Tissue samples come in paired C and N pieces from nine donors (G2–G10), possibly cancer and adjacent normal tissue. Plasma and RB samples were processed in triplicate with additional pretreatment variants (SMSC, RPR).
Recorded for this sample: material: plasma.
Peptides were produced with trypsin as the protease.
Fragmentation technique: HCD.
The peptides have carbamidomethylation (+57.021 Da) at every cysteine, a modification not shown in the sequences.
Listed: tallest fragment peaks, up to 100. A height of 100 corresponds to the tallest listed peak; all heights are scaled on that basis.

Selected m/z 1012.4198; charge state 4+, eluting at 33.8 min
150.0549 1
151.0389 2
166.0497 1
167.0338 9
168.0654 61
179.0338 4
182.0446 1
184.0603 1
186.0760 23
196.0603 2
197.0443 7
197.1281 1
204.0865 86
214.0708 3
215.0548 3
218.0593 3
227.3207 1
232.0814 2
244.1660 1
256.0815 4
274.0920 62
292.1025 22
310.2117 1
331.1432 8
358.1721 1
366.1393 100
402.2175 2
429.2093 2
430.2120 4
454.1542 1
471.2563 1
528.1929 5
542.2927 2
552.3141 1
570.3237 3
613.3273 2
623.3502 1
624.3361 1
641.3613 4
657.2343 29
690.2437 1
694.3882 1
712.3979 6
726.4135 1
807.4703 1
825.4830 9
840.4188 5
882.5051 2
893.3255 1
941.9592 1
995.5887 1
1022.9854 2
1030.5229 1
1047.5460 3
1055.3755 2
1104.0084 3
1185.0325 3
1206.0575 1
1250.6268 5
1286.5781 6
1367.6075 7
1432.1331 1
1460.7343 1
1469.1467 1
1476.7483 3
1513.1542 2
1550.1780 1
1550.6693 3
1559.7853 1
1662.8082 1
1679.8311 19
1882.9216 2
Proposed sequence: CGLVPVLAENYN(+2569.90)K, 90%
Mods: an N-glycan of composition HexNAc5Hex6NeuAc2 on N12; Precursor mass error: +0.3 ppm; Bonds covered: 3 of 12; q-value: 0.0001; Observed mass: 4045.650 Da; Stretches of unproven order: C1-G2, P5-K13
Matched peaks: {"168.0654": "HexNAc-2H2O", "186.0760": "HexNAc-H2O", "197.1281": "internal VP", "204.0865": "HexNAc", "218.0593": "b2", "274.0920": "NeuAc-H2O", "292.1025": "NeuAc", "310.2117": "internal LVP", "331.1432": "b3", "366.1393": "HexHexNAc", "402.2175": "a4", "430.2120": "b4", "528.1929": "Hex2HexNAc", "624.3361": "internal PVLAEN", "657.2343": "HexHexNAcNeuAc", "840.4188": "Y1^2", "941.9592": "Y2^2", "1022.9854": "Y3^2", "1030.5229": "y9-NH3", "1047.5460": "y9", "1104.0084": "Y4^2", "1185.0325": "Y5^2", "1476.7483": "Y0", "1679.8311": "Y1", "1882.9216": "Y2"}